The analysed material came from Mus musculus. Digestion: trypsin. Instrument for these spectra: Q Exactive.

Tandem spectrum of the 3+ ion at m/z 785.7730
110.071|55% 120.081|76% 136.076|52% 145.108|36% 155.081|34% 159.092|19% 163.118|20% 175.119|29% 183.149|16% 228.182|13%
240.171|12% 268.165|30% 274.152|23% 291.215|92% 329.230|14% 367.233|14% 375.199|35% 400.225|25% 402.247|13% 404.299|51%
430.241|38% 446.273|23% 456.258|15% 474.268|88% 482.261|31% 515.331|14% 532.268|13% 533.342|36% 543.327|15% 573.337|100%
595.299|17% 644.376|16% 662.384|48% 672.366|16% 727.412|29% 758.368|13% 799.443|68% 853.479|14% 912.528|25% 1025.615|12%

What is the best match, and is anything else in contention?
1. [+144.1021]-ETVVPGIVDFELIHEELK[+144.1021] (99%)

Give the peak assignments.
b(4) = 573.337; y(1) = 291.215; b(3) = 474.268; imm(F) = 120.081; y(5) = 799.443; imm(H) = 110.071; y(2) = 404.299; y(4) = 662.384; whole tag = 145.108; y(3) = 533.342; b(2) = 375.199; int(PG) = 155.081; int(PGIVD) = 482.261; int(PGI) = 268.165; b(6) = 727.412; y(6) = 912.528; y(5)^2 = 400.225; a(3) = 446.273; b(1) = 274.152; y(4)-H2O = 644.376; b(3)-H2O = 456.258; y(3)-H2O = 515.331; int(VPGI) = 367.233; y(7) = 1025.615